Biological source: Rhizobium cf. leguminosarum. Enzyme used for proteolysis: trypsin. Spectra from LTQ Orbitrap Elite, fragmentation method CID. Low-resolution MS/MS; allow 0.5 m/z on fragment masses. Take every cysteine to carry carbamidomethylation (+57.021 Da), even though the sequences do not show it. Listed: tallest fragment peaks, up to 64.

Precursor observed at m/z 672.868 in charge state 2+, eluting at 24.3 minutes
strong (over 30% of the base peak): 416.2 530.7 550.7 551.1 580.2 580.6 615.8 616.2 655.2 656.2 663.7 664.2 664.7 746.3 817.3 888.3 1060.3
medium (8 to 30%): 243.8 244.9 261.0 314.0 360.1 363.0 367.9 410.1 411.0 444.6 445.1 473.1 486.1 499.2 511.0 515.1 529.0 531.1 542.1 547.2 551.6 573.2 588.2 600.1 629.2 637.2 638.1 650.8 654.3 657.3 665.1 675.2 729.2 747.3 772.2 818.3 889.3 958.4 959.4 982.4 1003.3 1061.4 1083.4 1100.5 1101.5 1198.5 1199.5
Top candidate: LMAATQRPITDK, probability 0.99
Formula: C57H101N17O18S; Share of listed intensity explained: 22%; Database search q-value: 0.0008; Neutral mass: 1343.721 Da
Peak identities:
y3+: 363.0
y10++: 550.7
y5+: 573.2
b6+: 616.2
prec-H2O++: 663.7
y6+: 729.2
b7+: 772.2
y8+: 958.4
b9+: 982.4
b10+: 1083.4
y10+: 1100.5
y10+ 13C: 1101.5
b11+: 1198.5
b11+ 13C: 1199.5